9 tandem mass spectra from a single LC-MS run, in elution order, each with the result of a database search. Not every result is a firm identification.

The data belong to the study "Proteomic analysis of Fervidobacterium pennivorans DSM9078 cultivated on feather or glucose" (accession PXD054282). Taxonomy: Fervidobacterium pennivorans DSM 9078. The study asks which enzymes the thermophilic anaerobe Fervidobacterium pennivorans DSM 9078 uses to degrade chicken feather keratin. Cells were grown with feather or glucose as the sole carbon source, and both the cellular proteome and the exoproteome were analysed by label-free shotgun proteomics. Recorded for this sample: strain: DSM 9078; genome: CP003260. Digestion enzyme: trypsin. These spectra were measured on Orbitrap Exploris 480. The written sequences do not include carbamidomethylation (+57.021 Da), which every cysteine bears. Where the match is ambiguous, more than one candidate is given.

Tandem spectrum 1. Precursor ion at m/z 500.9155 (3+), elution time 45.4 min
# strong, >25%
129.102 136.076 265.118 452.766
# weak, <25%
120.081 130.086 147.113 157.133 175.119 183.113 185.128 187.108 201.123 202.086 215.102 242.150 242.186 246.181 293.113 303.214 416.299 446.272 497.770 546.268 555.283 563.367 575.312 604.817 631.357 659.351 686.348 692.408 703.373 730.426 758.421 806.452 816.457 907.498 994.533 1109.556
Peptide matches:
1. YEVDSTNEFLKR: very high
Modified residues: none; Precursor error: -0.6 ppm; Protein match: BirA, biotin-(Acetyl-CoA-carboxylase) ligase (Ferpe_1645, H9UDW0)
Interpreted peaks:
120.081,immonium F
136.076,immonium Y
175.119,y1
187.108,int. VD-CO
215.102,int. VD
242.186,int. LK
265.118,a2
293.113,b2
303.214,y2
416.299,y3
497.770,y8²⁺
555.283,y9²⁺
563.367,y4
604.817,y10²⁺
692.408,y5
806.452,y6
907.498,y7
994.533,y8
1109.556,y9

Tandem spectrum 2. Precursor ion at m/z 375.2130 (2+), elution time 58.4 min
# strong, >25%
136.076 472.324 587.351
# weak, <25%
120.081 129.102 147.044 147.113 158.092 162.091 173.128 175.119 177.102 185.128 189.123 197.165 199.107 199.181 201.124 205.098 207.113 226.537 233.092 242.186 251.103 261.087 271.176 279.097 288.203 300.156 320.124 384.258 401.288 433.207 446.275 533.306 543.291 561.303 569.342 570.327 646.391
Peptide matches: none found

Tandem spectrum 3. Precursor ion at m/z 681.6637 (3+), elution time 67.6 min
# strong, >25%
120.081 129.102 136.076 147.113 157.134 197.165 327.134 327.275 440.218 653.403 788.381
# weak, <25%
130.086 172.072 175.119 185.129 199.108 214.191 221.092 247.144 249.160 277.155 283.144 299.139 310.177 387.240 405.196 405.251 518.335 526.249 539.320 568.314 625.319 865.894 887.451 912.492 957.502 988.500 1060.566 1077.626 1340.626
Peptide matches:
1. IAFEEIEDEEYAKDTLK: low
Interpreted peaks:
120.081,immonium F
129.102,y1-H2O
130.086,y1-NH3
136.076,immonium Y
147.113,y1
157.134,a2
185.129,b2
1340.626,y11

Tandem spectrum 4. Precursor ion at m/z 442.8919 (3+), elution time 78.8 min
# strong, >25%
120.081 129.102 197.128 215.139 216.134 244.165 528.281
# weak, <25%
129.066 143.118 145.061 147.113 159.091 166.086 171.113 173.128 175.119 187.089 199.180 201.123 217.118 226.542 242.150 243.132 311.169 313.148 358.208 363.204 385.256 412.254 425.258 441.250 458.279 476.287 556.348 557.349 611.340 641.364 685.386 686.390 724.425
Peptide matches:
1. DGGMEIIWHLR: low
Interpreted peaks:
145.061,a2
159.091,immonium W
175.119,y1
425.258,y3
611.340,y4
724.425,y5

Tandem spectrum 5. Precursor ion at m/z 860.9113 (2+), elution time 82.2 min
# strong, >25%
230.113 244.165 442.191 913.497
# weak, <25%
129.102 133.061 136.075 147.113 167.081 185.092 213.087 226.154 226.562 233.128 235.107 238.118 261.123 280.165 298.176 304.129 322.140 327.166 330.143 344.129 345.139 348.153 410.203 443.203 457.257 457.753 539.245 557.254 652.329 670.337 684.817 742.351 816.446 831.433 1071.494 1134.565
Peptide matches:
1. YASVPGSISFGGGVPDPN: high
Modified residues: none; Precursor error: -1.4 ppm; Protein match: Transcriptional regulator with HTH domain and aminotransferase domain (Ferpe_0343, H9UAE1)
Interpreted peaks:
133.061,y1
136.075,immonium Y
213.087,y2-NH3
230.113,y2
235.107,b2
304.129,b3-H2O
322.140,b3
345.139,y3
442.191,y4

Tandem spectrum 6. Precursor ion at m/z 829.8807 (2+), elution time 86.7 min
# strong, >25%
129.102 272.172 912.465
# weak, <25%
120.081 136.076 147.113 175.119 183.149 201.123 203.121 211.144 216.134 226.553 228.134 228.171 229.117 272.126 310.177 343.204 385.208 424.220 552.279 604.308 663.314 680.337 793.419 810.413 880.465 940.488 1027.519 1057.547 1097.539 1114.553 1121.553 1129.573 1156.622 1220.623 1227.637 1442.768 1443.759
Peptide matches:
1. MVTDDGMVYFIDPR: moderate
Interpreted peaks:
120.081,immonium F
136.076,immonium Y
175.119,y1
203.121,a2
272.172,y2
810.413,y6
1097.539,y9

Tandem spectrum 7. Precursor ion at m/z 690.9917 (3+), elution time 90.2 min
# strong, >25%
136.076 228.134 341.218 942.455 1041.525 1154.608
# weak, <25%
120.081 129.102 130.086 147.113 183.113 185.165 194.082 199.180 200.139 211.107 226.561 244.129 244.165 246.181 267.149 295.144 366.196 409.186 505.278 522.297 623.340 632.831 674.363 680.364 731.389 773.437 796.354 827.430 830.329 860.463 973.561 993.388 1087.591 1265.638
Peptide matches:
1. ETHEGEFYYALPGFWPK: high
Modified residues: none; Precursor error: +0.5 ppm; Protein match: UDP-N-acetylmuramoyl-tripeptide--D-alanyl-D-alanine ligase (Ferpe_0510, H9UAV5)
Interpreted peaks:
120.081,immonium F
129.102,y1-H2O
130.086,y1-NH3
136.076,immonium Y
147.113,y1
244.165,y2
366.196,y6²⁺
731.389,y6
827.430,y7-NH3
830.329,b7
993.388,b8

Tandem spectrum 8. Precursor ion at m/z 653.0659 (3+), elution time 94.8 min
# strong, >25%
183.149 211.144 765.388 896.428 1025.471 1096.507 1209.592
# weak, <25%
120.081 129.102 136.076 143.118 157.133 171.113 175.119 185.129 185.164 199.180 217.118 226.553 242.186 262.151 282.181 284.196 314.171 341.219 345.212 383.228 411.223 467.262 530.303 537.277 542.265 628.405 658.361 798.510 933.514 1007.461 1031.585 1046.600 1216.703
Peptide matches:
1. ILANHGLVDIIGIGILKPT: high
Modified residues: none; Precursor error: -0.7 ppm; Protein match: Diguanylate cyclase (GGDEF) domain-containing protein (Ferpe_1355, H9UD39)
Interpreted peaks:
199.180,a2
217.118,y2
345.212,y3
467.262,b9²⁺
628.405,y6
798.510,y8
933.514,b9
1046.600,b10
1216.703,b12

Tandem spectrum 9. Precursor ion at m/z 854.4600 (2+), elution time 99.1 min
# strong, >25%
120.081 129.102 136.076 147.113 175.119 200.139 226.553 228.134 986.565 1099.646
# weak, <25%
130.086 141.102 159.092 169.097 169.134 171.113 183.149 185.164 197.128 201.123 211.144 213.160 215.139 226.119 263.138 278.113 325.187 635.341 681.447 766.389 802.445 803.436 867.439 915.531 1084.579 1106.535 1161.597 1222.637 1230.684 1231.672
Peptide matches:
1. GSLGYMIALTLGNELR: high
Modified residues: none; Precursor error: +1.7 ppm; Protein match: Carbamate kinase (Ferpe_2062, H9UF15)
Interpreted peaks:
136.076,immonium Y
175.119,y1
802.445,y7
915.531,y8
986.565,y9
1099.646,y10
1230.684,y11